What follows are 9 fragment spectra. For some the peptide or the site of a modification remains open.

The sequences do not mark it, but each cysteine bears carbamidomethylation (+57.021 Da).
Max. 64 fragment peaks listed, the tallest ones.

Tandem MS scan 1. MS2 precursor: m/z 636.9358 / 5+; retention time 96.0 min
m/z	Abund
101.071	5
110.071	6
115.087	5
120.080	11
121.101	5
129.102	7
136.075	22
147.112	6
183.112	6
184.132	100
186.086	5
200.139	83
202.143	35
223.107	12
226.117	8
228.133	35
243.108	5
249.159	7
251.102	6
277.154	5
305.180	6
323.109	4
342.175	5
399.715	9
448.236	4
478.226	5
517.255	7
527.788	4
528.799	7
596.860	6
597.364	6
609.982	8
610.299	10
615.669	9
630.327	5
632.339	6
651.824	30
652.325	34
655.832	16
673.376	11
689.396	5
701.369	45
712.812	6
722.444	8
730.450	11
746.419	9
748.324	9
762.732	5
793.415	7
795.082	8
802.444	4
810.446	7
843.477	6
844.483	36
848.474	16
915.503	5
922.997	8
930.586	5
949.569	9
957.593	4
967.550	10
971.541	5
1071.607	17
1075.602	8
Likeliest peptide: TARPFGAPPPADSAPQQNGQPLRPLVPDASK
Reliability: probable, 90%
Share of listed intensity explained: 22%
Bond coverage: 12 of 30
Observed mass: 3179.643 Da
Annotated peaks: 101.07 -> immonium Q; 120.08 -> immonium F; 129.10 -> y1-H2O; 147.11 -> y1; 305.18 -> y3; 399.72 -> b8(2+); 448.24 -> b9(2+); 517.26 -> y5; 596.86 -> y11(2+); 597.36 -> y11(2+) isotope; 615.67 -> y17(3+); 630.33 -> b6; 673.38 -> a7; 689.40 -> y13(2+); 701.37 -> b7; 746.42 -> y14(2+); 762.73 -> y22(3+); 795.08 -> y23(3+); 810.45 -> y15(2+); 923.00 -> y17(2+)

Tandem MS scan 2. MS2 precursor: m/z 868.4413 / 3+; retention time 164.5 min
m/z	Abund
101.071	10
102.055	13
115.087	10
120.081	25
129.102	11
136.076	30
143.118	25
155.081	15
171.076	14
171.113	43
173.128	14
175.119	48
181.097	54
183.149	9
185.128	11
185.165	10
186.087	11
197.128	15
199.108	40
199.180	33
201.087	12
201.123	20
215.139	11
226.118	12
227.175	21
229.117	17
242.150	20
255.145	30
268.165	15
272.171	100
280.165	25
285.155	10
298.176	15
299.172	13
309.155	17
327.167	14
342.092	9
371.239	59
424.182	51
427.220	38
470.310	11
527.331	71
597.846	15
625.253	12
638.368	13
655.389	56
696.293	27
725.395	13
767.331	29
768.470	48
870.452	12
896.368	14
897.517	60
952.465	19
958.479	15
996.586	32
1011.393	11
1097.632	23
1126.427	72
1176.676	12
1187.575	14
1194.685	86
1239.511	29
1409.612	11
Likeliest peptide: AVPPNNSN[+0.9840]AAEDDLPTVELQGVVPR
Reliability: outside chance, 35%
Could also be: AVPPN[+0.9840]NSNAAEDDLPTVELQGVVPR [outside chance, 30%]; AVPPNN[+0.9840]SNAAEDDLPTVELQGVVPR [outside chance, 30%]; AVPPNNSNAAEDDLPTVELQGVVPR isolated at M+1 [outside chance, 5%]
Observed mass: 2602.302 Da
Annotated peaks (top candidate): 101.07 -> immonium Q; 102.06 -> immonium E; 143.12 -> a2; 171.11 -> b2; 173.13 -> int TV-CO; 175.12 -> y1; 181.10 -> int PT-H2O; 186.09 -> int QG; 197.13 -> int VP; 199.11 -> int PT; 201.09 -> int AE; 201.12 -> int TV; 229.12 -> int DL; 242.15 -> int LQ; 255.15 -> y2-NH3; 268.17 -> b3; 272.17 -> y2; 280.17 -> int PTV-H2O; 285.16 -> int QGV; 298.18 -> int PTV; 299.17 -> int LQG; 309.16 -> int PPN; 371.24 -> y3; 427.22 -> int DLPT; 470.31 -> y4; 527.33 -> y5; 597.85 -> y11(2+); 638.37 -> y6-NH3; 655.39 -> y6; 768.47 -> y7; 897.52 -> y8; 996.59 -> y9; 1097.63 -> y10; 1176.68 -> y11-H2O; 1194.69 -> y11; 1409.61 -> b14

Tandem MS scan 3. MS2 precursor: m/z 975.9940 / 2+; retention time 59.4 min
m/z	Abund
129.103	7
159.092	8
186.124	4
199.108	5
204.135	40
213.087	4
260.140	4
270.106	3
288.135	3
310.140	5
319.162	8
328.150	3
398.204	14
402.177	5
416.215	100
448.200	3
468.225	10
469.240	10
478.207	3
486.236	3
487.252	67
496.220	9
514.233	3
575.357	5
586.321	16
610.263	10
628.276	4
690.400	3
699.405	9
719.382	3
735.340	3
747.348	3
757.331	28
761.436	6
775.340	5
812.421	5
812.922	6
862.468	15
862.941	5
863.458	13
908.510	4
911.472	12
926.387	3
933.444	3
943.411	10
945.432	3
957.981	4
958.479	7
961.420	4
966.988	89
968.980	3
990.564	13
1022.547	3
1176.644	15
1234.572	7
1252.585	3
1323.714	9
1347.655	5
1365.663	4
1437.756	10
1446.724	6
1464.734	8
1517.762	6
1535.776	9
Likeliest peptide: EPTWNFWKYLVAPDGK
Reliability: secure, 99%
Share of listed intensity explained: 90%
Bond coverage: 14 of 15
Observed mass: 1949.973 Da
Annotated peaks: 129.10 -> y1-H2O; 159.09 -> immonium W; 186.12 -> y2-H2O; 199.11 -> a2; 204.14 -> y2; 213.09 -> int PD; 260.14 -> int TW-CO; 270.11 -> int PDG; 288.14 -> int TW; 310.14 -> b3-H2O; 319.16 -> y3; 328.15 -> b3; 398.20 -> y4-H2O; 402.18 -> int TWN; 416.22 -> y4; 448.20 -> int WNF; 469.24 -> y5-H2O; 486.24 -> a4; 487.25 -> y5; 496.22 -> b4-H2O; 514.23 -> b4; 586.32 -> y6; 610.26 -> b5-H2O; 628.28 -> b5; 699.41 -> y7; 719.38 -> y12(2+); 747.35 -> a6; 757.33 -> b6-H2O; 775.34 -> b6; 812.42 -> y13(2+); 812.92 -> y13(2+) isotope; 862.47 -> y8; 862.94 -> y14(2+); 911.47 -> y15(2+); 943.41 -> b7-H2O; 961.42 -> b7; 966.99 -> prec-H2O(2+); 990.56 -> y9; 1176.64 -> y10; 1234.57 -> b9-H2O; 1252.59 -> b9; 1323.71 -> y11; 1347.66 -> b10-H2O; 1365.66 -> b10; 1437.76 -> y12; 1446.72 -> b11-H2O; 1464.73 -> b11; 1517.76 -> b12-H2O; 1535.78 -> b12

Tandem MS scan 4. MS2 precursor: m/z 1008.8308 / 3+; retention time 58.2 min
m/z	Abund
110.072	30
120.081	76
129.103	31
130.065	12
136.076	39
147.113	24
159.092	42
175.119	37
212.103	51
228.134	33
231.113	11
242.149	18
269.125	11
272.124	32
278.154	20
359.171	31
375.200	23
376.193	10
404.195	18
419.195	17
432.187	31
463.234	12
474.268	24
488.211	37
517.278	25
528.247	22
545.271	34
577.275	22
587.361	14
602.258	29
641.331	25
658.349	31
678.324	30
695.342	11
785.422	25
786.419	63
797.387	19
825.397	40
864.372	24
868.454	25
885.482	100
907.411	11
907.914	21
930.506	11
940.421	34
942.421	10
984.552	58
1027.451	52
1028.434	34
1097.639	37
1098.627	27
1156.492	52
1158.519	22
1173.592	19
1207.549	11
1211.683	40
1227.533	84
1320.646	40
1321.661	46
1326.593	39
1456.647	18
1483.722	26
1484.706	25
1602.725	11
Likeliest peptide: PGNYILQVVINPNFEVAESDFTNNAMK
Reliability: secure, 99%
Share of listed intensity explained: 66%
Bond coverage: 21 of 26
Observed mass: 3023.471 Da
Annotated peaks: 120.08 -> immonium F; 129.10 -> y1-H2O; 136.08 -> immonium Y; 147.11 -> y1; 212.10 -> int NP; 228.13 -> int QV; 242.15 -> int LQ; 269.13 -> b3; 278.15 -> y2; 359.17 -> int PNF; 404.20 -> y7-H2O(2+); 432.19 -> b4; 463.23 -> y4; 488.21 -> int PNFE; 517.28 -> a5; 528.25 -> b5-NH3; 545.27 -> b5; 577.28 -> y5; 641.33 -> b6-NH3; 658.35 -> b6; 678.32 -> y6; 786.42 -> b7; 825.40 -> y7; 868.45 -> b8-NH3; 885.48 -> b8; 907.41 -> y16(2+); 907.91 -> y16(2+) isotope; 940.42 -> y8; 984.55 -> b9; 1027.45 -> y9; 1097.64 -> b10; 1156.49 -> y10; 1211.68 -> b11; 1227.53 -> y11; 1326.59 -> y12; 1602.73 -> y14

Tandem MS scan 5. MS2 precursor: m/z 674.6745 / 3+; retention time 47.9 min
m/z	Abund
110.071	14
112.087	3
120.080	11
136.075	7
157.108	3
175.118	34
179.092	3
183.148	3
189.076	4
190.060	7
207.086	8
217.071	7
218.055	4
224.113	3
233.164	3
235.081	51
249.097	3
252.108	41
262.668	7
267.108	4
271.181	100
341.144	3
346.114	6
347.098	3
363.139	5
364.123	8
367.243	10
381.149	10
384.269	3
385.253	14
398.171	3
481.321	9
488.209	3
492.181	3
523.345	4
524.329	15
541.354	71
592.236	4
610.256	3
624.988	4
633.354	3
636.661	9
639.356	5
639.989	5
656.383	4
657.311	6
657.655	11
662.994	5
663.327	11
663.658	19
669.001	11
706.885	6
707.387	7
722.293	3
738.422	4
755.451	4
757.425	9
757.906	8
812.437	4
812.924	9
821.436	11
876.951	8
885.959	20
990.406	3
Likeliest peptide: NHEQTFSYFIVDPIRR
Reliability: secure, 99%
Share of listed intensity explained: 76%
Bond coverage: 9 of 15
Observed mass: 2021.002 Da
Annotated peaks: 110.07 -> immonium H; 112.09 -> immonium R-NH3; 120.08 -> immonium F; 136.08 -> immonium Y; 157.11 -> y1-H2O; 175.12 -> y1; 224.11 -> a2; 235.08 -> b2-NH3; 249.10 -> int HE-H2O; 252.11 -> b2; 262.67 -> y4-NH3(2+); 267.11 -> int HE; 271.18 -> y4(2+); 363.14 -> b3-H2O; 364.12 -> b3-NH3; 367.24 -> int PIR; 381.15 -> b3; 398.17 -> int FSY; 492.18 -> b4-NH3; 523.35 -> y4-H2O; 524.33 -> y4-NH3; 541.35 -> y4; 610.26 -> b5; 633.35 -> y10(2+); 636.66 -> y15(3+); 639.36 -> y5-NH3; 656.38 -> y5; 669.00 -> prec-NH3(3+); 706.89 -> y11(2+); 707.39 -> y11(2+) isotope; 738.42 -> y6-NH3; 755.45 -> y6; 812.44 -> y13-H2O(2+); 812.92 -> y13-NH3(2+); 821.44 -> y13(2+); 876.95 -> y14-H2O(2+); 885.96 -> y14(2+)

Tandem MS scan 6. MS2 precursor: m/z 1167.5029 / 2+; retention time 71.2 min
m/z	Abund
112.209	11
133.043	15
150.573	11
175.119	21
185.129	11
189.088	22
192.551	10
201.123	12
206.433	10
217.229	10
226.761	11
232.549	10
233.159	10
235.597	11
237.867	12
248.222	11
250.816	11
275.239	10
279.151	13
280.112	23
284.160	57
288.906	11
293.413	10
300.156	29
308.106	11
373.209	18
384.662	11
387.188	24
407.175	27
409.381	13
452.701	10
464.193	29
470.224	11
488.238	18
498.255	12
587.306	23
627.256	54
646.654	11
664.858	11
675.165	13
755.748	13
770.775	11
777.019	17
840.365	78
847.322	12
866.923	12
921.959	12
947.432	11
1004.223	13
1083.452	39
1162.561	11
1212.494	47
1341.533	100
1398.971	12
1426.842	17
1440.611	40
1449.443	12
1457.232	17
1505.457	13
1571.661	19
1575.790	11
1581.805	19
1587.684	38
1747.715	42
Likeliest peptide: TSLADVCFVEEQN[+0.9840]NVYCER
Reliability: probable, 85%
Could also be: TSLADVCFVEEQ[+0.9840]NNVYCER [outside chance, 10%]
Same sequence; the site is what is uncertain.
Share of listed intensity explained: 62%
Bond coverage: 13 of 18
Observed mass: 2332.991 Da
Annotated peaks (top candidate): 133.04 -> immonium C(cam); 175.12 -> y1; 185.13 -> int LA; 189.09 -> b2; 201.12 -> int SL; 280.11 -> int CF-CO; 284.16 -> b3-H2O; 300.16 -> int LAD; 308.11 -> int CF; 373.21 -> b4; 387.19 -> int SLAD; 407.18 -> int VCF; 464.19 -> y3; 470.22 -> b5-H2O; 488.24 -> b5; 587.31 -> b6; 627.26 -> y4; 840.37 -> y6; 1083.45 -> y8; 1212.49 -> y9; 1341.53 -> y10; 1440.61 -> y11; 1587.68 -> y12; 1747.72 -> y13

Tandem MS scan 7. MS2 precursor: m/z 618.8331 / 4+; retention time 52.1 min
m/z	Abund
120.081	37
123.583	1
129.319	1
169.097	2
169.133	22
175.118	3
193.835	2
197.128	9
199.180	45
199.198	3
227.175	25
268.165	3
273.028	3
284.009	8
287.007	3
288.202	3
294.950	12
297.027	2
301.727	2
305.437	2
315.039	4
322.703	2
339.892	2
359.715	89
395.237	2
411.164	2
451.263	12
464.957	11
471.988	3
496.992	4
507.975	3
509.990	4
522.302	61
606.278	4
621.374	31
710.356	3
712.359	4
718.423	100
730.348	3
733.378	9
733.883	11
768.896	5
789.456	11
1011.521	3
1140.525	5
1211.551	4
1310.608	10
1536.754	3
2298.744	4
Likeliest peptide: IIVDSSEVVIHSADAFAPVAYLR
Reliability: probable, 90%
Share of listed intensity explained: 81%
Bond coverage: 10 of 22
Observed mass: 2471.303 Da
Annotated peaks: 120.08 -> immonium F; 169.10 -> int AP; 169.13 -> int PV-CO; 175.12 -> y1; 197.13 -> int PV; 199.18 -> a2; 227.18 -> b2; 268.17 -> int APV; 288.20 -> y2; 359.72 -> y6(2+); 395.24 -> y7(2+); 411.16 -> int HSAD; 451.26 -> y3; 522.30 -> y4; 621.37 -> y5; 718.42 -> y6; 733.38 -> b14(2+); 733.88 -> b14(2+) isotope; 768.90 -> b15(2+); 789.46 -> y7; 1011.52 -> b20(2+)

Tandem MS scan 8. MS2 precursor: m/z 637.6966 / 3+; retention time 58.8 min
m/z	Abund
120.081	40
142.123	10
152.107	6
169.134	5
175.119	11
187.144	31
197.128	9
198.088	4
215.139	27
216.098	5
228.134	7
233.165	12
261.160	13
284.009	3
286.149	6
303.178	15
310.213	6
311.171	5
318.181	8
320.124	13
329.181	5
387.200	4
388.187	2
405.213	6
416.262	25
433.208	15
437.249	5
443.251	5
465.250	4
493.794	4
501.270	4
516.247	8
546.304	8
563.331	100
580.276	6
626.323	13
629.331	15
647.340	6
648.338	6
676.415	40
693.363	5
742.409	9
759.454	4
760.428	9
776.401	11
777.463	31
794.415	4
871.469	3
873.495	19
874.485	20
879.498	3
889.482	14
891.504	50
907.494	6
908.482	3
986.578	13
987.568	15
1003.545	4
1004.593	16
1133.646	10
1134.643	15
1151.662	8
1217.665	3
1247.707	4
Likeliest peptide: LTLDGFLFLNTLFIQR
Reliability: secure, 99%
Share of listed intensity explained: 87%
Bond coverage: 12 of 15
Observed mass: 1910.068 Da
Annotated peaks: 120.08 -> immonium F; 175.12 -> y1; 187.14 -> a2; 197.13 -> b2-H2O; 198.09 -> int NT-H2O; 215.14 -> b2; 216.10 -> int NT; 228.13 -> int LN; 233.17 -> int FL-CO; 261.16 -> int FL; 286.15 -> y2-NH3; 303.18 -> y2; 310.21 -> b3-H2O; 311.17 -> int LNT-H2O; 318.18 -> int GFL; 320.12 -> int DGF; 329.18 -> int LNT; 416.26 -> y3; 433.21 -> int LDGF; 437.25 -> y7-H2O(2+); 443.25 -> b4; 465.25 -> int GFLF; 493.79 -> y8-H2O(2+); 546.30 -> y4-NH3; 563.33 -> y4; 629.33 -> b6-H2O; 647.34 -> b6; 676.42 -> y5; 742.41 -> b7-H2O; 759.45 -> y6-H2O; 760.43 -> b7; 777.46 -> y6; 873.50 -> y7-H2O; 874.49 -> y7-NH3; 879.50 -> a8; 889.48 -> b8-H2O; 891.50 -> y7; 907.49 -> b8; 986.58 -> y8-H2O; 987.57 -> y8-NH3; 1004.59 -> y8; 1133.65 -> y9-H2O; 1134.64 -> y9-NH3; 1151.66 -> y9; 1217.67 -> b11-H2O; 1247.71 -> y10-NH3

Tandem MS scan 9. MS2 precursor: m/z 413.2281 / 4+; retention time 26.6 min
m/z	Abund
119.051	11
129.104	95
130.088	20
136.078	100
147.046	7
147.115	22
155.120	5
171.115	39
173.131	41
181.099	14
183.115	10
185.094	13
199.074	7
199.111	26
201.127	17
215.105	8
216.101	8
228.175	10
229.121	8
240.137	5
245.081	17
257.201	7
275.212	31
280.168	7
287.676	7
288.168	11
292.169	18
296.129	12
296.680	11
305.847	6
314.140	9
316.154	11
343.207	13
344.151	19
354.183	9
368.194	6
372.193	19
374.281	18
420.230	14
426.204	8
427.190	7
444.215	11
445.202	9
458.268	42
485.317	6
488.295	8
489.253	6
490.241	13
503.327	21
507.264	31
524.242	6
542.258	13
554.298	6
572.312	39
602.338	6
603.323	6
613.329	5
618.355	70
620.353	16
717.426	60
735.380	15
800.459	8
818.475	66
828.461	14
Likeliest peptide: YKQSLDPTVDEVKK
Reliability: secure, 99%
Share of listed intensity explained: 82%
Bond coverage: 12 of 13
Observed mass: 1648.883 Da
Annotated peaks: 129.10 -> y1-H2O; 130.09 -> y1-NH3; 136.08 -> immonium Y; 147.12 -> y1; 171.12 -> int PT-CO; 173.13 -> int SL-CO; 181.10 -> int PT-H2O; 183.12 -> int SL-H2O; 199.11 -> int PT; 201.13 -> int SL; 215.11 -> int VD; 216.10 -> int QS; 228.18 -> int VK; 229.12 -> int LD; 245.08 -> int DE; 257.20 -> y2-H2O; 275.21 -> y2; 292.17 -> b2; 296.13 -> int DPT-H2O; 305.85 -> y8(3+); 314.14 -> int DPT; 316.15 -> int SLD; 344.15 -> int VDE; 368.19 -> b6(2+); 374.28 -> y3; 420.23 -> b3; 444.22 -> int QSLD; 445.20 -> int TVDE; 458.27 -> y8(2+); 485.32 -> y4-H2O; 489.25 -> b4-H2O; 490.24 -> b4-NH3; 503.33 -> y4; 507.26 -> b4; 542.26 -> int PTVDE; 602.34 -> b5-H2O; 603.32 -> b5-NH3; 618.36 -> y5; 620.35 -> b5; 717.43 -> y6; 735.38 -> b6; 800.46 -> y7-H2O; 818.48 -> y7

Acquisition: In terms of species, the sample is from Homo sapiens. For digestion, trypsin was used. The experiment used HCD for fragmentation.